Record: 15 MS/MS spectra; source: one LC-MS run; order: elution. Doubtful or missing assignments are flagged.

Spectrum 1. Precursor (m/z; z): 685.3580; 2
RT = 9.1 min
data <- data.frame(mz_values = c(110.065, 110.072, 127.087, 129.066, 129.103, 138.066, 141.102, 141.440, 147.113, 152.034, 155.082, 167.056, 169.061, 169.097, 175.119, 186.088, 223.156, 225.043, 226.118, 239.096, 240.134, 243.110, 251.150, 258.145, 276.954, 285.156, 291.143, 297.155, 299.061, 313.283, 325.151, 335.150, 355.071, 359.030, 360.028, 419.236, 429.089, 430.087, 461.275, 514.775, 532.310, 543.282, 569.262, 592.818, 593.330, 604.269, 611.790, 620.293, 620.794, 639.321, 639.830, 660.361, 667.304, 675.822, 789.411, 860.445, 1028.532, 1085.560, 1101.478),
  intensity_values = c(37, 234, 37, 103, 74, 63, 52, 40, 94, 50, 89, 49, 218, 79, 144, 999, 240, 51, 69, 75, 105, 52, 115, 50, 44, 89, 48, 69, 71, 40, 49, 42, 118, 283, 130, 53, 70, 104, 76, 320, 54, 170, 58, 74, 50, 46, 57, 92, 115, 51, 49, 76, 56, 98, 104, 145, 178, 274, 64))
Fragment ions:
y1 +K	147.113
y3 +K(cam)E	461.275
y4 +A	532.310
y6 +EQ	789.411
y7 +A	860.445
y9 +PA	1028.532
y9++	514.775
y10 +G	1085.560
y10++	543.282
y11++ +V	592.818
b2 +GQ	186.088
b3 +V	285.156
y1-H2O	129.103
y2-H2O	258.145
b2-NH3	169.061
b4-NH3	325.151
int(GP-CO)	127.087
int(PA-CO)	141.102
int(GP)	155.082
int(PA)	169.097
int(GPA)	226.118
int(PAA)	240.134
int(GPAA)	297.155
First choice: GQVGPAAEQAK(cam)EK
Assignment confidence: medium

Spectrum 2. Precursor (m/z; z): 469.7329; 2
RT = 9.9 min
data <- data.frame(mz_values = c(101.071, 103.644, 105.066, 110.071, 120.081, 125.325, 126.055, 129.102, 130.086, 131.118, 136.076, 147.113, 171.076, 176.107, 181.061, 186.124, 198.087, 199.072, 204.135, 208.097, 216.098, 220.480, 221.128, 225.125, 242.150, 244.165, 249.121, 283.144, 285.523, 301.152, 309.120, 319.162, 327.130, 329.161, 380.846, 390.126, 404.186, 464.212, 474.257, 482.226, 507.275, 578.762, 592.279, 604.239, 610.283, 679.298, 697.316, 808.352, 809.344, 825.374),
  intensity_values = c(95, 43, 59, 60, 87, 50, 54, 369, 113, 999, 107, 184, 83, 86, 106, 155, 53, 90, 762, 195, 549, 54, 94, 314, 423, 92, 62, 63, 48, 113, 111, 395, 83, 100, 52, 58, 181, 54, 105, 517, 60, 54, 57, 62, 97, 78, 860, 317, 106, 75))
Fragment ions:
y1 +K	147.113
y2 +G	204.135
y3 +N(deam)	319.162
y4 +Y	482.226
y5 +Q	610.283
y6 +S	697.316
y7 +Q	825.374
b2 +LQ	242.150
y1-H2O	129.102
y1-NH3	130.086
y2-H2O	186.124
y3-H2O	301.152
y4-H2O	464.212
y7-NH3	808.352
y7-H2O++	404.186
b2-NH3	225.125
int(QS-H2O)	198.087
int(QS)	216.098
imm(Q)	101.071
imm(Y)	136.076
First choice: LQSQYN(deam)GK
Assignment confidence: high
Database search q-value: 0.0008

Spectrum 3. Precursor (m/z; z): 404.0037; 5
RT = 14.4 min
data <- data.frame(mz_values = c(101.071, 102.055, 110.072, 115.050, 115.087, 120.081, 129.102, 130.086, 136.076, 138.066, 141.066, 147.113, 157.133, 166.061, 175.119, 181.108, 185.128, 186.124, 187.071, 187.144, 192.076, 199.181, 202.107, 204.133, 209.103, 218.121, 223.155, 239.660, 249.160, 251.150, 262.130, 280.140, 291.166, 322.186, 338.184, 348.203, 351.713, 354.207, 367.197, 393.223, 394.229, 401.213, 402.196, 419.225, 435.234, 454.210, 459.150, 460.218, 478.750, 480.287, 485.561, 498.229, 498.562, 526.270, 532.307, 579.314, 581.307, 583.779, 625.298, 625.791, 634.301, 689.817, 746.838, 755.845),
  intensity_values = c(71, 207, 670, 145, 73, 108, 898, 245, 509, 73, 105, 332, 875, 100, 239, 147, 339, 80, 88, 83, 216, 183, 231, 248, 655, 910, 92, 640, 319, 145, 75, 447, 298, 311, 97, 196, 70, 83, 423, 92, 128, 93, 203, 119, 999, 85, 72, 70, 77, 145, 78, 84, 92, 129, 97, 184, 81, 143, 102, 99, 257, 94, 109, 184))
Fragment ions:
y1 +K	147.113
y2 +G	204.133
y3 +S	291.166
y4 +Q	419.225
y5 +L	532.307
y9++	526.270
y10++ +D	583.779
y11++ +T	634.301
y14++ +GGE	755.845
b3 +AAH	280.140
b4 +L	393.223
y1-H2O	129.102
y1-NH3	130.086
y2-H2O	186.124
y4-H2O	401.213
y4-NH3	402.196
y11-NH3++	625.791
y12-H2O++	689.817
y14-H2O++	746.838
b3-H2O	262.130
a2	115.087
int(AHL)	322.186
imm(Q)	101.071
imm(E)	102.055
imm(H)	110.072
First choice: AAHLLGGETDHSH(cam)TLQSGK
Assignment confidence: very low
Other contenders: AAHLLGGETDH(cam)SHTLQSGK, very low

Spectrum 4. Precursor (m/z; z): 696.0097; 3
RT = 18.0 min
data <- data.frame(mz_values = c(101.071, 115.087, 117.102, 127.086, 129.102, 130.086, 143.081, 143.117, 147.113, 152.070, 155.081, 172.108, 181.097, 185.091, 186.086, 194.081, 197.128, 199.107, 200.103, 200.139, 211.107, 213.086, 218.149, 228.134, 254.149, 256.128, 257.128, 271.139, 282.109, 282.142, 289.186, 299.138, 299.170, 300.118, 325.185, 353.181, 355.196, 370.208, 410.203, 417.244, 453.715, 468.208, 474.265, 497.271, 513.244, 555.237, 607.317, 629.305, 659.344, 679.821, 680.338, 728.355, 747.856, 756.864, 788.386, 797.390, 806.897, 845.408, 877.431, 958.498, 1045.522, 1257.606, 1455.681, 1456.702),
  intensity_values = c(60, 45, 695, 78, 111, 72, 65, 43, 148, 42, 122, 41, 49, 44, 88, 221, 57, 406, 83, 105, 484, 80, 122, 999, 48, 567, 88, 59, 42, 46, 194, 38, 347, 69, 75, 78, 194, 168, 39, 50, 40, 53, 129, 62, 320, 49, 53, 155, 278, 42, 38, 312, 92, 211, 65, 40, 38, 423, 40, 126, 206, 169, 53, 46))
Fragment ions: -
First choice: no confident match

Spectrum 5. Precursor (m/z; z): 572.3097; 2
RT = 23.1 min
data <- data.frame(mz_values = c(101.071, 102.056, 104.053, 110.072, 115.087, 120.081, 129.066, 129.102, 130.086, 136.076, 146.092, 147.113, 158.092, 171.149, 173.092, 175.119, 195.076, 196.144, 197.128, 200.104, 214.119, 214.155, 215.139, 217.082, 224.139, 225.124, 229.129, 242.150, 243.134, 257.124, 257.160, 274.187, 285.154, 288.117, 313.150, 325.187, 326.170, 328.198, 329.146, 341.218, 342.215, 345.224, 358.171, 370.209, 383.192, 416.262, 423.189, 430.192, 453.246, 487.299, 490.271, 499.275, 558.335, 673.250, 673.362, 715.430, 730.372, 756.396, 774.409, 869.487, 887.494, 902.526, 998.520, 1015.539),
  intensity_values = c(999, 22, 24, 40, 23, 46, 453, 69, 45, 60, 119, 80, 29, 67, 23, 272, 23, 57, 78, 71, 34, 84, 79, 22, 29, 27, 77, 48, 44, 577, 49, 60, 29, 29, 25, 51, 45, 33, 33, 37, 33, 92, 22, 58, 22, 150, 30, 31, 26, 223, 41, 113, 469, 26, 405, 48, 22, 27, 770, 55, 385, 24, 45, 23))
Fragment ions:
y1 +R	175.119
y2 +V	274.187
y3 +A	345.224
y4 +A	416.262
y5 +A	487.299
y6 +A	558.335
y7 +D	673.362
y8 +T	774.409
y9 +L	887.494
b2 +GA	129.066
b3 +Q	257.124
b4 +L	370.209
y1-NH3	158.092
y2-NH3	257.160
y3-NH3	328.198
y8-H2O	756.396
y9-H2O	869.487
y10-NH3	998.520
y10-H2O++	499.275
b5-H2O	453.246
a2	101.071
a3	229.129
a4	342.215
int(LT-H2O)	197.128
int(AQ)	200.104
int(AAA)	214.119
int(QL-CO)	214.155
int(LT)	215.139
int(TD)	217.082
int(QL)	242.150
int(AAAA)	285.154
int(TDA)	288.117
int(DAAA)	329.146
First choice: GAQLTDAAAAVR
Assignment confidence: high
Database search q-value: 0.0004
Cleavage: one end was not made by the enzyme

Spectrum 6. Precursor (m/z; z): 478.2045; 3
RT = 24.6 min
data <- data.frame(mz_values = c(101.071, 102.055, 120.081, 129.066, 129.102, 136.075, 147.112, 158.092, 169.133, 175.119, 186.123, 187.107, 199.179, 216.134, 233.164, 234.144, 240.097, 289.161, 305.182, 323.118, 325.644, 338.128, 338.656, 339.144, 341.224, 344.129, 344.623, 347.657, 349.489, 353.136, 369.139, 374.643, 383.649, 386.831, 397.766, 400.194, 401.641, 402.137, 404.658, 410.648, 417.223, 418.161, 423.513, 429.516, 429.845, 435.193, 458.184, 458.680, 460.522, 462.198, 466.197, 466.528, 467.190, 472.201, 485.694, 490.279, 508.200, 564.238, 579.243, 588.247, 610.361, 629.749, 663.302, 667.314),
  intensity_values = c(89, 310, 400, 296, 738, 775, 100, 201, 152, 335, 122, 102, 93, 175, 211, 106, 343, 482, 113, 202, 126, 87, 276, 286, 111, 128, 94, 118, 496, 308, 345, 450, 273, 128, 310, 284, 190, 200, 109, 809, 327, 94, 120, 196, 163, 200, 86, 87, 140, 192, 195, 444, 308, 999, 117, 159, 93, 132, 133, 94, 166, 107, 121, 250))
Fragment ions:
y1 +R	175.119
y3 +GG	289.161
y4 +Q	417.223
y6 +SY	667.314
y7++ +D(ca)	410.648
y8++ +I	467.190
y9+++ +L	349.489
y10++ +E	588.247
y11+++ +Q	435.193
y1-NH3	158.092
y4-NH3	400.194
y6-NH3++	325.644
y7-H2O++	401.641
y7-NH3++	402.137
y8-H2O++	458.184
y8-NH3++	458.680
y10-H2O++	579.243
b2-H2O	240.097
b3-H2O	369.139
a1	102.055
precursor-H2O+++	472.201
imm(Q)	101.071
imm(Y)	136.075
First choice: EQELIDSYQGGR plus a calcium ion in place of two protons (+37.947 Da), site not determined
Assignment confidence: fairly high

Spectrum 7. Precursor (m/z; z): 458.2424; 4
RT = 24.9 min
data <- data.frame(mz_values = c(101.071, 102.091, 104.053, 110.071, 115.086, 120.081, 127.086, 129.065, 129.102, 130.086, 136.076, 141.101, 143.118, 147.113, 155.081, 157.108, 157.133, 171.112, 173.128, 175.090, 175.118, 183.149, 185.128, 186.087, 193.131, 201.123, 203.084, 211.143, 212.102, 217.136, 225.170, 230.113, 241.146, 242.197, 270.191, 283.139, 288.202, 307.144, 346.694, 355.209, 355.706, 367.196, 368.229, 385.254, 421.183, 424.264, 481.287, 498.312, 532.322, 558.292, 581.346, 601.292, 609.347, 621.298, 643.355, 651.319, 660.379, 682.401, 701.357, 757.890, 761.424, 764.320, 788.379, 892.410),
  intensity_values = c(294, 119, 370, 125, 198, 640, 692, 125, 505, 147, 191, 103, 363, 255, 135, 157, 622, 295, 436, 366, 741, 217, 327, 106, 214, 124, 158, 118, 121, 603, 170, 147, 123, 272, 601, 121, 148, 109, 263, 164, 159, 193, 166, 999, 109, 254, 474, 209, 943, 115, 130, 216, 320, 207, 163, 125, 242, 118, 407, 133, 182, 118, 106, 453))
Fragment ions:
y1 +K	147.113
y3 +GY	367.196
y5 +FH	651.319
y6 +H	788.379
y9++ +NNK(cam)	601.292
y11++ +SI	701.357
y12++ +L	757.890
b2 +LA	185.128
y1-H2O	129.102
y1-NH3	130.086
a2	157.133
imm(M)	104.053
imm(H)	110.071
imm(F)	120.081
imm(Y)	136.076
First choice: LAMLSINNK(cam)HFHGYK
Assignment confidence: medium

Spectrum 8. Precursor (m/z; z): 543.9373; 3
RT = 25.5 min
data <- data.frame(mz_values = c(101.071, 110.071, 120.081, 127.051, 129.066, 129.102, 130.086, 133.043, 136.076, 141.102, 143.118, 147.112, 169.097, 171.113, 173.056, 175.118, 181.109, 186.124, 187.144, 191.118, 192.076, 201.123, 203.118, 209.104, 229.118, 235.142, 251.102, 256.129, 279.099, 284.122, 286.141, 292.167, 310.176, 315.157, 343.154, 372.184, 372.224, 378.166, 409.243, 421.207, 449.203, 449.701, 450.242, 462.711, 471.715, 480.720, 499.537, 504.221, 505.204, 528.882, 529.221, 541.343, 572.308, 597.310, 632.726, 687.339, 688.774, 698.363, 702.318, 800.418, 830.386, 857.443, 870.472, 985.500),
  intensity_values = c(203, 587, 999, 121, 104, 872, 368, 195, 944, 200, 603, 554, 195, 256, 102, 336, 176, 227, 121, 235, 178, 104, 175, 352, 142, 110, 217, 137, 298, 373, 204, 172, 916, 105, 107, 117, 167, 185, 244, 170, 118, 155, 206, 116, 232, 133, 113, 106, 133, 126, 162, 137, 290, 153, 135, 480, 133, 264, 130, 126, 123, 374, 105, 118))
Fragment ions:
y1 +K	147.112
y2 +Y	310.176
y3 +V	409.243
y4 +Y	572.308
y5 +D	687.339
y6 +L	800.418
y7 +G	857.443
y9 +GA	985.500
b1 +(cam)-I	171.113
b2 +D	286.141
b6	702.318
b8 +AG	830.386
y1-H2O	129.102
y1-NH3	130.086
y2-H2O	292.167
b6-NH3++	343.154
a1	143.118
int(DYV)	378.166
int(GLDY)	449.203
imm(C(cam))	133.043
imm(Y)	136.076
First choice: (cam)-IDKAC(cam)GAGLDYVYK
Assignment confidence: low
Other contenders: IDK(cam)AC(cam)GAGLDYVYK, very low

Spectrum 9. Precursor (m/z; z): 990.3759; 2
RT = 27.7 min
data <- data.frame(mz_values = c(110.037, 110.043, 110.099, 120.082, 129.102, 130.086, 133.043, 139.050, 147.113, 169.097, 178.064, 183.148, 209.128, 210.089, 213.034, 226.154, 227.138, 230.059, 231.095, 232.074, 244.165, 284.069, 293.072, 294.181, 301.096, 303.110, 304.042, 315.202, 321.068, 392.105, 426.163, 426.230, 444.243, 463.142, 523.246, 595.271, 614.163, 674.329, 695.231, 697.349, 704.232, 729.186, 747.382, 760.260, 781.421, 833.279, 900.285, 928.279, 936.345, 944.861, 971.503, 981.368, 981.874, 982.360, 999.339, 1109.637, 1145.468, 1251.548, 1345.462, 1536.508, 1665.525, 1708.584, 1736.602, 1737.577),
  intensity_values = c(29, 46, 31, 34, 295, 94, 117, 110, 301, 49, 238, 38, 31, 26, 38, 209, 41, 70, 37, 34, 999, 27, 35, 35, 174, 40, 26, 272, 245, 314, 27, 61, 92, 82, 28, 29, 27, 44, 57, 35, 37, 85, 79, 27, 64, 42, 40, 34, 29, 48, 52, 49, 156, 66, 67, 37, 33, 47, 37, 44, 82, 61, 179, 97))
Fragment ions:
y1 +K	147.113
y2 +P	244.165
y3 +A	315.202
y4 +E	444.243
y6 +TE	674.329
y11	1251.548
b2 +C(cam)C(cam)	321.068
b3 +A	392.105
b4 +A	463.142
b5 +E(na)	614.163
b6 +D	729.186
b8 +QA	928.279
b9 +A	999.339
b13	1536.508
b15 +EA	1736.602
y1-H2O	129.102
y1-NH3	130.086
y2-H2O	226.154
y2-NH3	227.138
y4-H2O	426.230
a1	133.043
a2	293.072
precursor-H2O++	981.368
precursor-NH3++	981.874
int(AP)	169.097
int(TE)	231.095
int(C(cam)A)	232.074
int(C(cam)AA)	303.110
imm(F)	120.082
First choice: C(cam)C(cam)AAEDQAAC(cam)FTEEAPK + a sodium ion in place of a proton (+21.982 Da) (site open)
Assignment confidence: fairly high

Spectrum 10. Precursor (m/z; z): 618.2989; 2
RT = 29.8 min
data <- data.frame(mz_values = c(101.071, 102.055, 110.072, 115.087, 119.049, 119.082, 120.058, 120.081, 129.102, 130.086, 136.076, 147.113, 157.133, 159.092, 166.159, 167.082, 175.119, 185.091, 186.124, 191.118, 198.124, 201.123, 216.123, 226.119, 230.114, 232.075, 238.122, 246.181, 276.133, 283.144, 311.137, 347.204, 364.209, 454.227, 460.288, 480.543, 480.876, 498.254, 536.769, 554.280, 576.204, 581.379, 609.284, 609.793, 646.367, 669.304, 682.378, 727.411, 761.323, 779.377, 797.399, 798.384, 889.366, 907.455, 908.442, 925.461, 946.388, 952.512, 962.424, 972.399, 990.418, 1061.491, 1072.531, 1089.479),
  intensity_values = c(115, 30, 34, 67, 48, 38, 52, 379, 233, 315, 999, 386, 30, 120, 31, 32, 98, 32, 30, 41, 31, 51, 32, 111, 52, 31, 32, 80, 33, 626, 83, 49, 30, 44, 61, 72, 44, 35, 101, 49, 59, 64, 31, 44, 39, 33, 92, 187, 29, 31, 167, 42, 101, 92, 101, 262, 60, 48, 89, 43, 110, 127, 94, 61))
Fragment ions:
y1 +K	147.113
y2 +V	246.181
y4 +E(na)T	498.254
y6 +AI	682.378
y7 +D	797.399
y8 +Q	925.461
y9 +F	1072.531
y9++	536.769
b2 +YF	311.137
b7	889.366
b8 +T	990.418
b9 +V	1089.479
y1-H2O	129.102
y1-NH3	130.086
y8-H2O	907.455
y8-NH3	908.442
y8-H2O++	454.227
b8-H2O	972.399
a2	283.144
a8	962.424
a9	1061.491
precursor-NH3++	609.793
int(TV)	201.123
int(FQ)	276.133
imm(Q)	101.071
imm(F)	120.081
imm(Y)	136.076
First choice: YFQDAIETVK + a sodium ion in place of a proton (+21.982 Da) (site open)
Assignment confidence: fairly high

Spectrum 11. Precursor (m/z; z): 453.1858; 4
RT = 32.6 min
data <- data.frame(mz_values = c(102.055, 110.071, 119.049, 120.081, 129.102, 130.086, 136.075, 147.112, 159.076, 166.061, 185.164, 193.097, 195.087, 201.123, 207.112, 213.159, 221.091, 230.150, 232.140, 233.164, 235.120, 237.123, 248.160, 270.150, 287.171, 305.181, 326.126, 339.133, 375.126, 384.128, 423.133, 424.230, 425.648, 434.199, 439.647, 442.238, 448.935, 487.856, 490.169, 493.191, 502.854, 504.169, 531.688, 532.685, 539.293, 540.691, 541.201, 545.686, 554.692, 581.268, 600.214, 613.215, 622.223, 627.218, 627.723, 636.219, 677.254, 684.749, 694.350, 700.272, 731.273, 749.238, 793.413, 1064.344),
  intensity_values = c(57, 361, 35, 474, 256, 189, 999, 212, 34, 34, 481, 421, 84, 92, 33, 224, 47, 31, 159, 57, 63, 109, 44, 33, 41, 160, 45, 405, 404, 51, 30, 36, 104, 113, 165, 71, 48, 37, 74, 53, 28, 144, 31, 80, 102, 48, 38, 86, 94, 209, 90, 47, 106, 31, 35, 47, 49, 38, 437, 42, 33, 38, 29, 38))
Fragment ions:
y1 +K	147.112
y2 +T	248.160
y3 +G	305.181
y4 +H	442.238
y5 +P	539.293
y5++	270.150
b2 +GY	221.091
b6	749.238
y1-H2O	129.102
y1-NH3	130.086
y2-H2O	230.150
y3-H2O	287.171
y4-H2O	424.230
a2	193.097
imm(E)	102.055
imm(H)	110.071
imm(F)	120.081
imm(Y)	136.075
First choice: GYFDLDEETYPHGTK, carrying a calcium ion in place of two protons (+37.947 Da) at an undetermined site
Assignment confidence: fairly high

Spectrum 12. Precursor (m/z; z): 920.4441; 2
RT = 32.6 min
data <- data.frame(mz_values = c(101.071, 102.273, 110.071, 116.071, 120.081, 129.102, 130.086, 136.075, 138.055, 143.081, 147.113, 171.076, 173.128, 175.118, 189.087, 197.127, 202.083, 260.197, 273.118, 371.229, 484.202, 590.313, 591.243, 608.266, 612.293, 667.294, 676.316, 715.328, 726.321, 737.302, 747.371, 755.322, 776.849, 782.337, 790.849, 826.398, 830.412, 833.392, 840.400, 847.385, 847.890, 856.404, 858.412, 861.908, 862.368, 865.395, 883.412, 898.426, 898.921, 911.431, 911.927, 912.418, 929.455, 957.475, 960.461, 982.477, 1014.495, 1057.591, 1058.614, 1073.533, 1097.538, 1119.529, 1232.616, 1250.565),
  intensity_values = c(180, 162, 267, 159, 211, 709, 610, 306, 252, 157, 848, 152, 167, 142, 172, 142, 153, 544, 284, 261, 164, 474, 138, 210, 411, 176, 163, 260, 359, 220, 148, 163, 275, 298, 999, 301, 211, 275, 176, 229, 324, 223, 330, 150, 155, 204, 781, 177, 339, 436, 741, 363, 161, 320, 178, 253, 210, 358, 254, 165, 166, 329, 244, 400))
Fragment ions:
y1 +K	147.113
y2 +L	260.197
y5 +SNE	590.313
y7 +VD(na)	826.398
y8 +G	883.412
y9 +V	982.477
y10 +H	1119.529
y11 +L	1232.616
y13++ +NF	747.371
b2 +TS	189.087
b6	608.266
b8 +LH	858.412
b9 +V	957.475
b10 +G	1014.495
b12 +VD(na)	1250.565
b14++ +SN	726.321
b15++ +E	790.849
b16++ +L	847.385
y1-H2O	129.102
y1-NH3	130.086
y3-H2O	371.229
y8-H2O	865.395
b2-H2O	171.076
b6-NH3	591.243
b8-H2O	840.400
b15-NH3++	782.337
a8	830.412
precursor-H2O++	911.431
precursor-NH3++	911.927
int(SN)	202.083
int(TGN)	273.118
imm(H)	110.071
imm(F)	120.081
b16++ 13C	847.890
First choice: TSTGNFLHVGVDSNELK, carrying a sodium ion in place of a proton (+21.982 Da) at an undetermined site
Assignment confidence: fairly high

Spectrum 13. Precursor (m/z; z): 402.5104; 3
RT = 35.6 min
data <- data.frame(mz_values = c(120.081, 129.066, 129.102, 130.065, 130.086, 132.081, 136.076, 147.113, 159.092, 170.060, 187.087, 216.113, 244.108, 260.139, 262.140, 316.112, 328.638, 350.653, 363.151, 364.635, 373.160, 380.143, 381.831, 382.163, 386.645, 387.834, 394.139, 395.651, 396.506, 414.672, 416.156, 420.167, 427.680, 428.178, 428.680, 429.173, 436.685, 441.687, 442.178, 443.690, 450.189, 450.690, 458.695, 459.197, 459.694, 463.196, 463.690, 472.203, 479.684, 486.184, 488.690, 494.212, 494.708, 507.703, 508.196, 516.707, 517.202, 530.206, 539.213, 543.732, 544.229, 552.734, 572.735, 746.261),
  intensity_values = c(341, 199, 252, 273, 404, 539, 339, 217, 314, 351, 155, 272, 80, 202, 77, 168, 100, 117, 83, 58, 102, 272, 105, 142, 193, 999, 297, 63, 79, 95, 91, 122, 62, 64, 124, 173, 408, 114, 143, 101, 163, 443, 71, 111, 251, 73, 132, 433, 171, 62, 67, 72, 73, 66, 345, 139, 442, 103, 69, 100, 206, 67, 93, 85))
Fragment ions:
y1 +K	147.113
y2 +D	262.140
y7++	459.694
y8++ +W	552.734
y1-H2O	129.102
y1-NH3	130.086
y7-H2O++	450.690
y8-H2O++	543.732
y8-NH3++	544.229
a2	260.139
precursor-H2O+++	396.506
imm(F)	120.081
imm(W)	159.092
First choice: TWFTEQLDK plus a calcium ion in place of two protons (+37.947 Da), site not determined
Assignment confidence: fairly high

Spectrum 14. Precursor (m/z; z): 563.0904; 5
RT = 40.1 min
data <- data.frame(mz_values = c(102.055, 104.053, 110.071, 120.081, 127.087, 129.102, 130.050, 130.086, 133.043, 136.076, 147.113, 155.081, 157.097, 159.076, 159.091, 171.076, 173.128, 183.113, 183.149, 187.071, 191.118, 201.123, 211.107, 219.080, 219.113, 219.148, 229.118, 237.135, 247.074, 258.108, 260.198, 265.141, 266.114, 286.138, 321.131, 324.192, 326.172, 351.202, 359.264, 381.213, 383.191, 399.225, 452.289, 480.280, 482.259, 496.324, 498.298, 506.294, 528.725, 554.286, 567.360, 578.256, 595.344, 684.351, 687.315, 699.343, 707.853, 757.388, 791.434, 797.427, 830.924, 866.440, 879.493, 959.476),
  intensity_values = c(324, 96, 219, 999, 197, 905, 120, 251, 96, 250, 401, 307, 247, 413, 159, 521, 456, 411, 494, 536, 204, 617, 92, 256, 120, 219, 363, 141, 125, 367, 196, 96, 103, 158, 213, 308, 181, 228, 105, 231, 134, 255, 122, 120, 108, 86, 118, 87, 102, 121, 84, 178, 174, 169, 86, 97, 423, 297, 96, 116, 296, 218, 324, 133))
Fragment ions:
y1 +K	147.113
y2 +I	260.198
y3 +V	359.264
y4 +H	496.324
y5 +A	567.360
y8++ +H(cam)HI	506.294
y11++ +C(cam)QD	707.853
y12++ +V	757.388
y13++ +F	830.924
y13+++	554.286
y14++ +A	866.440
y16++ +DA	959.476
b2 +EV	229.118
b4 +LG	399.225
b5 +V	498.298
b7 +EG	684.351
y1-H2O	129.102
y1-NH3	130.086
y11-NH3++	699.343
b2-H2O	211.107
b3-H2O	324.192
b4-H2O	381.213
b5-H2O	480.280
a1	102.055
a2	201.123
int(GP-CO)	127.087
int(GP)	155.081
int(GV)	157.097
int(EG-CO)	159.076
int(EG)	187.071
int(AF-CO)	191.118
int(AF)	219.113
int(HV)	237.135
int(DAA)	258.108
int(GVE)	286.138
int(PID)	326.172
int(VEGP)	383.191
imm(H)	110.071
imm(F)	120.081
imm(C(cam))	133.043
First choice: EVLGVEGPIDAAFVC(cam)QDH(cam)HIAHVIK
Assignment confidence: very low
Other contenders: EVLGVEGPIDAAFVC(cam)QDHH(cam)IAHVIK, very low

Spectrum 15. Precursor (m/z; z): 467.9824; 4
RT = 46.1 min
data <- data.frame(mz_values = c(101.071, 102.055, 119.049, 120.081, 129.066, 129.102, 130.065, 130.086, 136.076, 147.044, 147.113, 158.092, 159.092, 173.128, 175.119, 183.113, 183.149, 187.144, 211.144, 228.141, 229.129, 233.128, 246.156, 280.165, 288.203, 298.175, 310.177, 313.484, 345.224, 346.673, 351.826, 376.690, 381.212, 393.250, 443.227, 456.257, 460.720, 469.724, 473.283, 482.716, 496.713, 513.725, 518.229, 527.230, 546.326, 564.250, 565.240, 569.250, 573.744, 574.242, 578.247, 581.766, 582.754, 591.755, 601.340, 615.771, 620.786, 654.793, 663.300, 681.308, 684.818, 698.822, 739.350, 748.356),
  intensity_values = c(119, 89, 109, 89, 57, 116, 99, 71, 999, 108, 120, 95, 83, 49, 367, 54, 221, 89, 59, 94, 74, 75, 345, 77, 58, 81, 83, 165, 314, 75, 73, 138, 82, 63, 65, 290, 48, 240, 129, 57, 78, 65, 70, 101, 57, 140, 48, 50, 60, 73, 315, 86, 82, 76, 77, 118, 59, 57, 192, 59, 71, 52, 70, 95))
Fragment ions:
y1 +R	175.119
y2 +A	246.156
y3 +V	345.224
y4 +Q	473.283
y6 +GA	601.340
y9++ +GE(ca)L	469.724
y10++ +D	527.230
y11++ +E	591.755
y14++ +SLL	748.356
y1-NH3	158.092
y2-NH3	229.129
y4-NH3	456.257
y9-H2O++	460.720
y10-H2O++	518.229
y11-H2O++	582.754
y14-H2O++	739.350
b4-H2O	443.227
a2	233.128
int(GA)	129.066
int(PL-CO)	183.149
int(PL)	211.144
int(PLS-H2O)	280.165
int(PLS)	298.175
imm(Q)	101.071
imm(E)	102.055
imm(Y)	136.076
First choice: YPLSLLEDGELGAQVAR plus a calcium ion in place of two protons (+37.947 Da), site not determined
Assignment confidence: fairly high

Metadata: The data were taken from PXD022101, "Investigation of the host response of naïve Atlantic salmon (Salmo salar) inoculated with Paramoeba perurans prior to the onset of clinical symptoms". The biological source of the sample is Salmo salar. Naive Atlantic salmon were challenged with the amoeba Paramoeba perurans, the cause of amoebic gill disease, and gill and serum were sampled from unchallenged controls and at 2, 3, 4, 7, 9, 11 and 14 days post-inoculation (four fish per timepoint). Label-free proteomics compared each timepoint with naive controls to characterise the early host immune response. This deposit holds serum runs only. Conditions of this sample: material: blood serum. The protease here was trypsin. Note that the data were acquired on Q Exactive with HCD fragmentation.